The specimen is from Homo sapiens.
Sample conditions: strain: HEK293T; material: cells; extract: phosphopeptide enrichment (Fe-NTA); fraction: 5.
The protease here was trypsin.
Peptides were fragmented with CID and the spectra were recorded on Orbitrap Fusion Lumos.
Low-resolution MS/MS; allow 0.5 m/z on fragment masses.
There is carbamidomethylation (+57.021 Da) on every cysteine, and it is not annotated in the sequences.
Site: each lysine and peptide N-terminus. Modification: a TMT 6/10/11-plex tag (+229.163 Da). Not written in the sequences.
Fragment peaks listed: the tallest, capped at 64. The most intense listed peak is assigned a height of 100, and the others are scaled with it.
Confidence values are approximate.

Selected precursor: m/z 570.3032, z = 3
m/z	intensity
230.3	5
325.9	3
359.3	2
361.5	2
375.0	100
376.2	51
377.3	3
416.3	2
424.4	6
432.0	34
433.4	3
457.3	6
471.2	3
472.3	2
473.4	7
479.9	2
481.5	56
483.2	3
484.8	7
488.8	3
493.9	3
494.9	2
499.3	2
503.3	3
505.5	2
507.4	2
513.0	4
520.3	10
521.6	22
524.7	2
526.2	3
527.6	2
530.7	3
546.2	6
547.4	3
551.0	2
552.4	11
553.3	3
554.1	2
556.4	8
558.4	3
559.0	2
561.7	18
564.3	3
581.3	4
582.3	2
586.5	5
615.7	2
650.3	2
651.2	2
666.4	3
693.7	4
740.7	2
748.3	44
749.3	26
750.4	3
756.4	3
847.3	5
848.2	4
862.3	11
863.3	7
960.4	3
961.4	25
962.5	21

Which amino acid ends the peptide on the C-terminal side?
R, that is, arginine.

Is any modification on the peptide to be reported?
Affirmative: phosphorylation on S8.

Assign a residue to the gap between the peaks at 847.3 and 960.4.
The residue mass of leucine or isoleucine (L/I) is 113.1, which matches the gap of 113.1.

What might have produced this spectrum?
NQNYLVPS(ph)PVLR
Match confidence: confident

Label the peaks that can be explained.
{"y6++": 375.0, "y8-H3PO4++ or b5++": 432.0, "b6++": 481.5, "y6-H3PO4+": 650.3, "y5+": 651.2, "y6+": 748.3, "y7+": 847.3, "b5+": 862.3, "b5+ isotope": 863.3, "y8+": 960.4, "b6+": 961.4}

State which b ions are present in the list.
b5 and b6.